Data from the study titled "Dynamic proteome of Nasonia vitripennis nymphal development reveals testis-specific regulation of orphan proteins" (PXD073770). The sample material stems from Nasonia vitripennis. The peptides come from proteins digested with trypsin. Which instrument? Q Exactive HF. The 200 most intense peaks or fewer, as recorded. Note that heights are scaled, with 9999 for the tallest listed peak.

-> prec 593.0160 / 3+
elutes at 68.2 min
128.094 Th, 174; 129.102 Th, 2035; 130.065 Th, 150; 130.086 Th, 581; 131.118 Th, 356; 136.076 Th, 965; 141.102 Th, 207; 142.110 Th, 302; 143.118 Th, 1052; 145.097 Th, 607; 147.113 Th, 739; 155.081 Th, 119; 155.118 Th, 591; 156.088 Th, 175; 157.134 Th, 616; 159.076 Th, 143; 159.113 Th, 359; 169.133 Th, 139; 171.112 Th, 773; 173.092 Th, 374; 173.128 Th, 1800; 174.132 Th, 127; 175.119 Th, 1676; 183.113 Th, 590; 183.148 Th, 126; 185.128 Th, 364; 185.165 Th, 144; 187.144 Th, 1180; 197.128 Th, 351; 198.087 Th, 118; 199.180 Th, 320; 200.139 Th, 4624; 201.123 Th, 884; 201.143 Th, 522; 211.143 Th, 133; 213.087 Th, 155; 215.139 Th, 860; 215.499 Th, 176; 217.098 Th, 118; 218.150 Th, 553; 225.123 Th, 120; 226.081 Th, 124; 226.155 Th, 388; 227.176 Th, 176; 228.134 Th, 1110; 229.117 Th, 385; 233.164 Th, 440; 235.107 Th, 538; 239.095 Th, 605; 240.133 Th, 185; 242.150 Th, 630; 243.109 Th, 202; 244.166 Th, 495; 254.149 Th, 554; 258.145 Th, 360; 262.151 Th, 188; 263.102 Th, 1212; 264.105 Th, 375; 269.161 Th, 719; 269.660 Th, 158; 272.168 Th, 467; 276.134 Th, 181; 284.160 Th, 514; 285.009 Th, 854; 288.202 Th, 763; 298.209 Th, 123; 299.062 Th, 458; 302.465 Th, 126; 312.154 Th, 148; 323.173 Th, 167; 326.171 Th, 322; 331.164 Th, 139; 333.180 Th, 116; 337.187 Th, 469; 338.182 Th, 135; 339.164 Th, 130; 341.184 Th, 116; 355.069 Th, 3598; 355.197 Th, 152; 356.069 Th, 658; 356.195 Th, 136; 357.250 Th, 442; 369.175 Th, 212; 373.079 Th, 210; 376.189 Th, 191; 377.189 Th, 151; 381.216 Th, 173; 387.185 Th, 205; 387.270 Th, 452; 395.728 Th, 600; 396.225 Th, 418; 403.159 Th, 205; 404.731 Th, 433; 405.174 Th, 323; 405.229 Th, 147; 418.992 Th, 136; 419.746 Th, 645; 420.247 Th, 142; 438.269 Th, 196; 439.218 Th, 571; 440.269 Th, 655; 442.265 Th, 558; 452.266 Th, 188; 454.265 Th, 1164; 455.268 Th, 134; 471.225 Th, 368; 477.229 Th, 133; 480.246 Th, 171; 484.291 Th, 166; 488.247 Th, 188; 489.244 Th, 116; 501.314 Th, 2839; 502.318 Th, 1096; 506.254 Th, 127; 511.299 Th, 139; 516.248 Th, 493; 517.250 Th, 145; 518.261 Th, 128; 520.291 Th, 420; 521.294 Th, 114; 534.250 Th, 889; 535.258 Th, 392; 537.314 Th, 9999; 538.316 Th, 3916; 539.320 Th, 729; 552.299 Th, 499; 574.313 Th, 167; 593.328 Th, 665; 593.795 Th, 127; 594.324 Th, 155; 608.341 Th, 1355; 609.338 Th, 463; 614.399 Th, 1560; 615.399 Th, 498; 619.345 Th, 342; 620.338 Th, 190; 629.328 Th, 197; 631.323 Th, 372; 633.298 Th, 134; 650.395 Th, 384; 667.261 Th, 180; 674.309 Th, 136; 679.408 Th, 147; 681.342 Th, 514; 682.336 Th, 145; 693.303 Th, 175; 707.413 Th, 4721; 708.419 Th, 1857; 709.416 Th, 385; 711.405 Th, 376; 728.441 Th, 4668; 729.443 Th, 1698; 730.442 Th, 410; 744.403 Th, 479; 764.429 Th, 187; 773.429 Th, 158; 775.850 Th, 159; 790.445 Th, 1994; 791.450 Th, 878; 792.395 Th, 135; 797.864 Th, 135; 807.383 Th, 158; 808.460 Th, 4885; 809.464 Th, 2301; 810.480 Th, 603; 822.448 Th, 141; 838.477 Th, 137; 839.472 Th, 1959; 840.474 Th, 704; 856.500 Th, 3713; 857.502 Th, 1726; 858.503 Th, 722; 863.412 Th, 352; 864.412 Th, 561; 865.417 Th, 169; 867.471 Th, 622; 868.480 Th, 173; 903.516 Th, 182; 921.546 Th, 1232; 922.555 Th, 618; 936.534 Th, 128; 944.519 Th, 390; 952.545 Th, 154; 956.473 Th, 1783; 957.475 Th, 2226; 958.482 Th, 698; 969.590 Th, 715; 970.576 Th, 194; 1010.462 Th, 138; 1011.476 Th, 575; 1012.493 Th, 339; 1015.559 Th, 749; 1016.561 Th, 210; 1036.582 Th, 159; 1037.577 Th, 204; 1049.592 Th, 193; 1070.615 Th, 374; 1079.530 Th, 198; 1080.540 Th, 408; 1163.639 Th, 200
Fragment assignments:
ion	m/z
y1+	175.12
y2+	288.20
y3+	387.27
y4+	501.31
y5+	614.40
y6+	728.44
y7+	856.50
y8+	969.59
y9+	1070.62
b2+	226.16
b3+	341.18
b4+	454.27
b6+	608.34
b7+	707.41
b8+	808.46
b8++	404.73
b9+	921.55
b10+	1049.59
b11+	1163.64
y4-NH3+	484.29
y6-NH3+	711.41
y7-NH3+	839.47
y8-NH3+	952.55
b3-H2O+	323.17
b8-H2O+	790.45
b8-H2O++	395.73
b8-NH3++	396.23
b9-H2O+	903.52
b9-H2O++	452.27
int GVT-H2O	240.13
int PGV	254.15
int GVT	258.15
int PDL	326.17
int PGVT	355.20
int LQN	356.20
int VTLQ	442.27
int PDLPG	480.25
b8++ isotope	405.23
b4+ isotope	455.27
y4+ isotope	502.32
y5+ isotope	615.40
b7+ isotope	708.42
b7+ 2nd isotope	709.42
y6+ isotope	729.44
y6+ 2nd isotope	730.44
b8-H2O+ isotope	791.45
b8+ isotope	809.46
y7-NH3+ isotope	840.47
y7+ isotope	857.50
y7+ 2nd isotope	858.50
b9+ isotope	922.56
Match: KPDLPGVTLQNINVIR (very strong, 99%)
Elemental formula: C79H137N23O23
Mass error: +0.2 ppm
Share of listed intensity explained: 40%
Cleavages seen: 13 of 15
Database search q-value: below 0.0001
From protein: Rieske domain-containing protein (A0A7M7H9V1)
Protein positions: 239-254
Organism: Nasonia vitripennis
Likely also present: NIFQEIYEK/2 at m/z 592.30, with y1+ 147.11, b2+ 228.13, y3+ 439.22, y4+ 552.30, y5+ 681.34, y7+ 956.47